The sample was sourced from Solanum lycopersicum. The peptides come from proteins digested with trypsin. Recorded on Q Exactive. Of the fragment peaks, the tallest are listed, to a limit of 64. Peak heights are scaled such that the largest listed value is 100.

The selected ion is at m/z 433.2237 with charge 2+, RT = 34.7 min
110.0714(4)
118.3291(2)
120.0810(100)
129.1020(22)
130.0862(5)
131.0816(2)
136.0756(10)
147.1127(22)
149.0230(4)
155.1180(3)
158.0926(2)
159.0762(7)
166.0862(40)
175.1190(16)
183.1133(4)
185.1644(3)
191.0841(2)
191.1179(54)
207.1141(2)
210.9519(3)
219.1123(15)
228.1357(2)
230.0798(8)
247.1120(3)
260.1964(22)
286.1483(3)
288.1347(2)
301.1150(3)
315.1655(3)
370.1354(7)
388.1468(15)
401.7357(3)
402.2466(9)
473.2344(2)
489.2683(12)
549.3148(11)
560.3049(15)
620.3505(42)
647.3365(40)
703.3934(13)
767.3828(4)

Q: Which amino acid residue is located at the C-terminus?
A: That is lysine (K).

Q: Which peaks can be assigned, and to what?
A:
147.1127 → y1 +K
260.1964 → y2 +L
489.2683 → y5 +GGD
560.3049 → y6 +A
647.3365 → y7 +S
219.1123 → b2 +AF
129.1020 → y1-H2O
130.0862 → y1-NH3
315.1655 → y7-H2O²⁺
288.1347 → b3-H2O
191.1179 → a2
131.0816 → SA-CO internal
159.0762 → SA internal
301.1150 → AGGD internal
120.0810 → immonium F

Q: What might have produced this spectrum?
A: AFSAGGDLK
Est. probability: 99%

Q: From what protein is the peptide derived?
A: 3-hydroxyisobutyryl-CoA hydrolase (LOC101256187, K4C6D8), residues 68 to 76; number of other genes with the same peptide: 1.

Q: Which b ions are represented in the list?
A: b2.

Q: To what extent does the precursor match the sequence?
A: Calculated m/z 433.2243 implies an error of -1.5 ppm.

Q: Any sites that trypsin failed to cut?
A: None.